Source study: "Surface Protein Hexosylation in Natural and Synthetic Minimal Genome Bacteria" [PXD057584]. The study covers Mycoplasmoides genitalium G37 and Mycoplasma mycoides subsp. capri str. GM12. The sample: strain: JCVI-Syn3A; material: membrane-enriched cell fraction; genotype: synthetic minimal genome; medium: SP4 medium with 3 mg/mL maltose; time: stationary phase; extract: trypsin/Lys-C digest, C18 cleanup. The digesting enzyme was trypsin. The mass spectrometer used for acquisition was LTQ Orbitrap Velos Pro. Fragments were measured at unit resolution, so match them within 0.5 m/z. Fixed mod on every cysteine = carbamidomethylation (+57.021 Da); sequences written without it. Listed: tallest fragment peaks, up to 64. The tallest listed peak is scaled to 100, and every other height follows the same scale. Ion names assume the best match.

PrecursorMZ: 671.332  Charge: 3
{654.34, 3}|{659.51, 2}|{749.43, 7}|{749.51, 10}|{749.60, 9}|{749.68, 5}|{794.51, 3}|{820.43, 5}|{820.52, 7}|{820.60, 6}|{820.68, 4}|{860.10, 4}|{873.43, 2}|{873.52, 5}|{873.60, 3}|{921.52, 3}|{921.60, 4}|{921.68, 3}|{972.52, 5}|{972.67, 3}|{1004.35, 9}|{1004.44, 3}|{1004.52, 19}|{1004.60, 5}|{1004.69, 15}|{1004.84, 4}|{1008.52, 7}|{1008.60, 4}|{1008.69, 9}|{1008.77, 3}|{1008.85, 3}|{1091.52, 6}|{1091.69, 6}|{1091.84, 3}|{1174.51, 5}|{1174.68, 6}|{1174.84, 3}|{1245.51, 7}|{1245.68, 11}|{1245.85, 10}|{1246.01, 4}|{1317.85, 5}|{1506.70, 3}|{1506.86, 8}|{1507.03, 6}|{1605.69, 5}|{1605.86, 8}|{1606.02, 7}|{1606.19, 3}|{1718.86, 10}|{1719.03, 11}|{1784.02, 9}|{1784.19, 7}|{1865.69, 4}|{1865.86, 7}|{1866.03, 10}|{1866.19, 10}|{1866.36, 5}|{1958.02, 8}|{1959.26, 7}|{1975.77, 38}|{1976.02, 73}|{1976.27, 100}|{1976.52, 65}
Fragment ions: y6 = 749.51, y7 +A = 820.52, y8 +T = 921.60, y9 +S = 1008.69, y15 = 1784.02, b7 = 873.52, b8 +M = 1004.52, b9 +S = 1091.69, b13 = 1506.86, b14 +V = 1605.86, b15 +L = 1719.03, b15²⁺ = 860.10, b16 +F = 1866.19, b10-H2O = 1174.68, b11-H2O = 1245.68, b14-H2O²⁺ = 794.51
Best hit: DLDRPEFMSTANEVLFK
Confidence: 90%
Lower-ranked matches: n/a
PTMs: none
Molecular formula: C89H138N22O29S
Theoretical neutral mass: 2010.9721 Da
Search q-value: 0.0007
Source protein: NADH oxidase (TS59_0297, A0AAE2EHJ7)
Protein positions: 362-378
Observed mass: 2010.974 Da
Order taken from the database: D1-L2, D3-F7, N12-E13